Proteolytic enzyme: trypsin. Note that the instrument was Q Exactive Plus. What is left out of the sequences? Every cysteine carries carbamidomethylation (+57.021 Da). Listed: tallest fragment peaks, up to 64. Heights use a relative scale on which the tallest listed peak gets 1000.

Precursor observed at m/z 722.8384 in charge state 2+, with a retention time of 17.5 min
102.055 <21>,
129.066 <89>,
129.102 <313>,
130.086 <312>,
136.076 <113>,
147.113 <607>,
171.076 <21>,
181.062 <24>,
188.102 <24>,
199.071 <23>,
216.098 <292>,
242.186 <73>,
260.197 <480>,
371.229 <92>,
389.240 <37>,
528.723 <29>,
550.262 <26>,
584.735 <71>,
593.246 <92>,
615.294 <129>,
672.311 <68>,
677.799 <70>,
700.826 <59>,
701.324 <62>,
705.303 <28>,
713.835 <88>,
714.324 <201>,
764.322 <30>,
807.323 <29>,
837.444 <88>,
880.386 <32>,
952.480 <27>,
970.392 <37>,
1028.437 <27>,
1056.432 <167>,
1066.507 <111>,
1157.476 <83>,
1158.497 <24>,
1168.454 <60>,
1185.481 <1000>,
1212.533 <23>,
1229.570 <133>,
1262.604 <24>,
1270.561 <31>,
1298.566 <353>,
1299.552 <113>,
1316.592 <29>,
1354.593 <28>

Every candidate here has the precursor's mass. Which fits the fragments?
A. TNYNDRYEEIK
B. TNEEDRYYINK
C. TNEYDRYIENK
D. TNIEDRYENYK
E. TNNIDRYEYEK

A

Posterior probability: 0.99
Peak assignments: 102.06 E immonium, 129.10 y1-H2O, 130.09 y1-NH3, 136.08 Y immonium, 147.11 y1, 188.10 a2, 199.07 b2-NH3, 216.10 b2, 242.19 y2-H2O, 260.20 y2, 371.23 y3-H2O, 389.24 y3, 528.72 b8++, 584.74 b9-NH3++, 593.25 b9++, 615.29 y9++, 672.31 y10++, 713.84 precursor-H2O++, 714.32 precursor-NH3++, 764.32 b6, 837.44 y6, 952.48 y7, 1028.44 a8, 1056.43 b8, 1066.51 y8, 1168.45 b9-NH3, 1185.48 b9, 1229.57 y9, 1298.57 b10